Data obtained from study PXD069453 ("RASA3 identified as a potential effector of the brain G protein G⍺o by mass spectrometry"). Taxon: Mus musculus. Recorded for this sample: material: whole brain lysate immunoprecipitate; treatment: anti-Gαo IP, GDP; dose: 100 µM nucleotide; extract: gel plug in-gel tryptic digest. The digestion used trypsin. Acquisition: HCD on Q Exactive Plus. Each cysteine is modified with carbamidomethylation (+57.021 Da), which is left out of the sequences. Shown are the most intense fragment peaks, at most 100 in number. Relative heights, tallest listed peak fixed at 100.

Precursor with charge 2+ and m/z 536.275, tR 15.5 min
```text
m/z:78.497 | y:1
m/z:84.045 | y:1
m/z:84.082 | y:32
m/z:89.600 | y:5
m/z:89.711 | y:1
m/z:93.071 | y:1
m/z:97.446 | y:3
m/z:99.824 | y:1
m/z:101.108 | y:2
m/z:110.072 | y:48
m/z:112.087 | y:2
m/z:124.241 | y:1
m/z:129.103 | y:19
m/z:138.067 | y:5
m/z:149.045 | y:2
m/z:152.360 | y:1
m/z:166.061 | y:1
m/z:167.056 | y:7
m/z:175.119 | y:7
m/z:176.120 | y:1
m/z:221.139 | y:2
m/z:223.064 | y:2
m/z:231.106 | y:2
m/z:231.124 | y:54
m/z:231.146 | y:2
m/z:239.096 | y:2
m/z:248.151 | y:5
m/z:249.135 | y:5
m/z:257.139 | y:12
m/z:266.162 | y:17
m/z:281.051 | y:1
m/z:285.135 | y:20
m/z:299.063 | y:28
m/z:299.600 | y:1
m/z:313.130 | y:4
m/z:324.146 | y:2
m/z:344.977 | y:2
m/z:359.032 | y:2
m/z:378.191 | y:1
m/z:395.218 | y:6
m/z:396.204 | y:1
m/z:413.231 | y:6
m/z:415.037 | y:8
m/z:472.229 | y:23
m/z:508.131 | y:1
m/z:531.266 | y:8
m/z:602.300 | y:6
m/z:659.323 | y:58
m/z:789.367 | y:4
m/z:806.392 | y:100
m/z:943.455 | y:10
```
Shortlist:
* KHFGAGGNQR - confident, 99%
Calculated mass: 1070.5370 Da | Bond coverage: 6 of 9 | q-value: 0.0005 | Precursor neutral mass: 1070.535 Da | Order taken from the database: G6-Q9
Peaks accounted for: 84.045 is imm. Q-NH3; 84.082 is imm. K-NH3; 101.108 is a1; 110.072 is imm. H; 112.087 is imm. R-NH3; 175.119 is y1; 248.151 is b2-H2O; 249.135 is b2-NH3; 257.139 is int. HF-CO; 266.162 is b2; 285.135 is int. HF; 395.218 is b3-H2O; 396.204 is b3-NH3; 413.231 is b3; 472.229 is y9^2; 531.266 is y5; 602.300 is y6; 659.323 is y7; 789.367 is y8-NH3; 806.392 is y8; 943.455 is y9